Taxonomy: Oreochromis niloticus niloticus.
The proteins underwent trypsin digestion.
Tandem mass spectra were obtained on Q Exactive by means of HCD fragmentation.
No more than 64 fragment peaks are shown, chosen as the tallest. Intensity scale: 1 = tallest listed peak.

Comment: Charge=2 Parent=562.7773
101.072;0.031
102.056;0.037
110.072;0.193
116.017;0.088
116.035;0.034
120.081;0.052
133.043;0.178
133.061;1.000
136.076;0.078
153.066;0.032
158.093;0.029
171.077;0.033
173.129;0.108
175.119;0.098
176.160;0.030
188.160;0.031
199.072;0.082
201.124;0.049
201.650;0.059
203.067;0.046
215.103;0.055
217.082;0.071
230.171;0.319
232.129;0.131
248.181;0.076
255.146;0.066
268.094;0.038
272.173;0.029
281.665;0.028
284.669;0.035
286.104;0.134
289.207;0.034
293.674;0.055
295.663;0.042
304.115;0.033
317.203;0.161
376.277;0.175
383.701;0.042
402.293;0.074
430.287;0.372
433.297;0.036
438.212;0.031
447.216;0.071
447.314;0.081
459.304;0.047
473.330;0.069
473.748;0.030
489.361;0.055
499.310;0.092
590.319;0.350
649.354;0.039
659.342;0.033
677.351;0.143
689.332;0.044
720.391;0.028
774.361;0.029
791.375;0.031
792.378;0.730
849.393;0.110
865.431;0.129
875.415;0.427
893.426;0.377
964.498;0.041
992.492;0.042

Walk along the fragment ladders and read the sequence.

A neutral mass of 1123.540 Da follows from the precursor at m/z 562.7773 with charge 2+.

Series: b; read from: N-terminus; start: a proton (1.007):
b1 317.203: +316.196 = S with the terminal +229.16
b2 430.287: +113.084 = L/I
b3 590.319: +160.032 = C(+57.02)
b4 677.351: +87.032 = S
b5 792.378: +115.027 = D
b6 893.426: +101.048 = T
b7 992.492: +99.066 = V
The gap from the last b ion to the whole peptide (MH+, less water) is 114.04, which corresponds to N

The match is [+229.1629]-SIC[+57.0215]SDTVN (calculated mass 1123.538 Da). The ladders do not distinguish L from I.

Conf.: 99%
Explained peaks: y1 133.061, y2 232.129, b1 317.203, b2 430.287, b3 590.319, b4 677.351, b5 792.378, b6 893.426, b7 992.492, y1-17 116.035, y2-17 215.103, b4-18 659.342, b5-18 774.361, b6-18 875.415, a1 289.207, a2 402.293, a4 649.354, a6 865.431, a7 964.498, int(TV-28) 173.129, int(DT-18) 199.072, int(TV) 201.124, int(SD) 203.067, int(DT) 217.082, int(SDT-18) 286.104, int(SDT) 304.115, Imm-C(cam) 133.043, whole tag 230.171